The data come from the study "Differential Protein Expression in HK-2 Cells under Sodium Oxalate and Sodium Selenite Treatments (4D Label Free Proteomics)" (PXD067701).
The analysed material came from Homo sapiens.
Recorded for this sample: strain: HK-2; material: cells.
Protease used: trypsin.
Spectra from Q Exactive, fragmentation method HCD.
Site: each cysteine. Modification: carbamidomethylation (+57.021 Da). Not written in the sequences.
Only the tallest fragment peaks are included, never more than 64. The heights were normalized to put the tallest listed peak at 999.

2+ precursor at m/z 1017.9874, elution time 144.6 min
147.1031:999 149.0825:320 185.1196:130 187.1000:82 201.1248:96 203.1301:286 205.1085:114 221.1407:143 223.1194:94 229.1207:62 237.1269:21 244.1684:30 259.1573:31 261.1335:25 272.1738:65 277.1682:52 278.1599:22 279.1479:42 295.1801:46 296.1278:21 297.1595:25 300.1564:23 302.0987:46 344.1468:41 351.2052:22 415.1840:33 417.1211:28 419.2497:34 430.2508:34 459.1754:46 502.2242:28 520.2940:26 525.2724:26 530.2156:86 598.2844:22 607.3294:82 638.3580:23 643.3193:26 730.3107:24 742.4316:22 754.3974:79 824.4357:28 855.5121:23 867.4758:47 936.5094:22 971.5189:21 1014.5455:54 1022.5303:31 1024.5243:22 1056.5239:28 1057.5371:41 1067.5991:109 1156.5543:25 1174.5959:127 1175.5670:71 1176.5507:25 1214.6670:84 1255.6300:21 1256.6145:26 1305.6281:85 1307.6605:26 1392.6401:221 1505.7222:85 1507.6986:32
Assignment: DLDDALSMCFLFSTFPR
Confidence in the match: 99%
PTMs: only the fixed ones; Matched intensity: 29%; Protein's organism: Homo sapiens; Observed mass: 2033.960 Da
Annotated peaks:
- 1392.6401: y11
- 1174.5959: y9
- 201.1248: a2
- 530.2156: b5
- 1505.7222: y12
- 1305.6281: y10
- 607.3294: y5
- 754.3974: y6
- 272.1738: y2
- 229.1207: b2
- 1014.5455: y8
- 867.4758: y7
- 302.0987: internal DDA
- 459.1754: b4
- 344.1468: b3
- 419.2497: y3
- 415.1840: internal LDDA
- 520.2940: y4
- 1156.5543: y9-H2O
- 300.1564: internal DAL
Likely also present: LATFLNYMSDVEAGGATVFPDLGAAIWPK [z=3] - y2 244.1684, y3 430.2508, y7 742.4316, y8 855.5121, y10 1067.5991, y11 1214.6670